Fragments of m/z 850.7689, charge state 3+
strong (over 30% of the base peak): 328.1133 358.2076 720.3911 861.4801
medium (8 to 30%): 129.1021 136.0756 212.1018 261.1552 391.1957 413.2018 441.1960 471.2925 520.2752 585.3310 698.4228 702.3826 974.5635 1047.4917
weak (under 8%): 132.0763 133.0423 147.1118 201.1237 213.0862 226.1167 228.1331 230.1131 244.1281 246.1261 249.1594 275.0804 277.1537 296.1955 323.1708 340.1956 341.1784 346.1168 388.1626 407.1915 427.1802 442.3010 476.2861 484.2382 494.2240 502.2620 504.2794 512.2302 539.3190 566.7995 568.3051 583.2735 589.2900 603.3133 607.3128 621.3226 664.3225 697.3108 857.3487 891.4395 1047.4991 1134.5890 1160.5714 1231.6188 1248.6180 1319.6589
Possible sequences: {"YDKLTVPDDIAANC[+57.0215]IYLNIPNK": "high, 99%"}
Modified residues: carbamidomethylation on C14 | Molecular formula: C114H180N28O36S | Theoretical neutral mass: 2549.2836 Da | Error: +0.5 ppm | Intensity explained: 85% | Bond coverage: 16 of 21 | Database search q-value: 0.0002 | Measured neutral mass: 2549.285 Da
Fragment assignments: {"147.11": "y1", "261.16": "y2", "358.21": "y3", "471.29": "y4", "585.33": "y5", "698.42": "y6", "861.48": "y7", "974.56": "y8", "1134.59": "y9", "1319.66": "y11", "407.19": "b3", "520.28": "b4", "621.32": "b5", "720.39": "b6", "1047.50": "b9", "1160.57": "b10", "1231.62": "b11", "129.10": "y1-H2O", "244.13": "y2-NH3", "340.20": "y3-H2O", "341.18": "y3-NH3", "568.31": "y5-NH3", "502.26": "b4-H2O", "603.31": "b5-H2O", "702.38": "b6-H2O", "607.31": "b11-H2O^2+", "201.12": "int(TV)", "212.10": "int(PN)", "213.09": "int(PD)", "228.13": "int(LN)", "249.16": "int(IY-CO)", "275.08": "int(NC[+57.0215])", "277.15": "int(IY)", "328.11": "int(PDD)", "346.12": "int(ANC[+57.0215])", "388.16": "int(NC[+57.0215]I)", "391.20": "int(YLN)", "413.20": "int(TVPD)", "427.18": "int(VPDD)", "441.20": "int(PDDI)", "442.30": "int(KLTV)", "504.28": "int(IYLN)", "512.23": "int(PDDIA)", "583.27": "int(PDDIAA)", "133.04": "imm(C(cam))", "136.08": "imm(Y)"}

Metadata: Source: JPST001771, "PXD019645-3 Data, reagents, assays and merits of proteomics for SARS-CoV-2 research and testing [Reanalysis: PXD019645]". Experimental condition: material: cells. Enzyme used for proteolysis: trypsin. Instrument used: Orbitrap Fusion Lumos.